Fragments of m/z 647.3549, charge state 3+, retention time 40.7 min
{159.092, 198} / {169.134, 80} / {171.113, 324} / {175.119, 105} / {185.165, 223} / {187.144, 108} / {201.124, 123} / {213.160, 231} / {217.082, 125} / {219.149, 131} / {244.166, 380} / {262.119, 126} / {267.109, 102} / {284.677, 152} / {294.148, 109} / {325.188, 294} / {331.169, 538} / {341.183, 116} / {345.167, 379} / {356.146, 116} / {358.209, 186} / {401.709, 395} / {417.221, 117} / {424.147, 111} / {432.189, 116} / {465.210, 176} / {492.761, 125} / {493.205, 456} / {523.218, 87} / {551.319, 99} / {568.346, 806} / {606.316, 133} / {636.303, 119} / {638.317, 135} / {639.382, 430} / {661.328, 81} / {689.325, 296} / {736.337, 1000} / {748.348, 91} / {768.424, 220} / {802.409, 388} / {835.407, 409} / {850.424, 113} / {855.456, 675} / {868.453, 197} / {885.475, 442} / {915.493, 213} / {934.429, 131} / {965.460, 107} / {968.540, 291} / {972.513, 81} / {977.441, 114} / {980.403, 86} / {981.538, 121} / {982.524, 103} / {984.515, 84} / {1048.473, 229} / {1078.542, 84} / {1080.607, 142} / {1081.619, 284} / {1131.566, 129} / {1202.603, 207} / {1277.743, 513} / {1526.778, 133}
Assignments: 171.113 [b2] | 244.166 [y2] | 284.677 [y5²⁺] | 325.188 [internal-PLN] | 341.183 [y3-NH3] | 356.146 [internal-PEE] | 358.209 [y3] | 493.205 [internal-PEEH] | 551.319 [y5-NH3] | 568.346 [y5] | 639.382 [y6] | 689.325 [internal-PEEHPV] | 768.424 [y7] | 885.475 [y16²⁺] | 1081.619 [y10] | 1277.743 [y12]
Assignment: VAPEEHPVVLTEAPLNPK
Reliability: 80%
Competing matches: VAPEEHPVLVTEAPLNPK - 10%

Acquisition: The proteins underwent trypsin digestion. The mass spectrometer used for acquisition was Orbitrap Fusion Lumos.